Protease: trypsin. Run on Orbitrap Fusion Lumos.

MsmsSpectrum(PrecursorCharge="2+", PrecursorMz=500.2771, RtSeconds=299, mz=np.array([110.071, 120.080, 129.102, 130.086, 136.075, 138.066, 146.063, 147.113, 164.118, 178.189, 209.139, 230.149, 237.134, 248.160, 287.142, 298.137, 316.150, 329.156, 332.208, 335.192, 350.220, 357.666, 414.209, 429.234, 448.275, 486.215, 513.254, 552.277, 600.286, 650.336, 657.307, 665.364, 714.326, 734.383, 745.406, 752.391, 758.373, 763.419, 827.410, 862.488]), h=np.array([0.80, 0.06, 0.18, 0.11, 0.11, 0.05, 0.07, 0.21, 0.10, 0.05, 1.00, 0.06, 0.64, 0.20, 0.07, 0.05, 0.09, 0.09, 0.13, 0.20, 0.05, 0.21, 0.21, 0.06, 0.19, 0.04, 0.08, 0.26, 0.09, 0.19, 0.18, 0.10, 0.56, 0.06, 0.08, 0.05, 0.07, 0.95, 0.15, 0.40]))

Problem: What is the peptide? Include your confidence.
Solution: HVLSDLSTK (secure, 99%)

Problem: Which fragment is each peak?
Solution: 110.071 (imm(H)), 129.102 (y1-18), 130.086 (y1-17), 147.113 (y1), 209.139 (a2), 230.149 (y2-18), 237.134 (b2), 248.160 (y2), 298.137 (int. LSD-18), 316.150 (int. LSD), 332.208 (b3-18), 335.192 (y3), 350.220 (b3), 429.234 (int. LSDL), 448.275 (y4), 552.277 (b5), 650.336 (y6), 665.364 (b6), 734.383 (b7-18), 745.406 (y7-18), 752.391 (b7), 763.419 (y7), 862.488 (y8)

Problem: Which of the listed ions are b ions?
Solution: b2, b3, b5, b6 and b7.

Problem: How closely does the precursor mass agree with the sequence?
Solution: The computed m/z is 500.2771; the error is therefore 0.0 ppm.

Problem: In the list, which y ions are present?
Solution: y1, y2, y3, y4, y6, y7 and y8.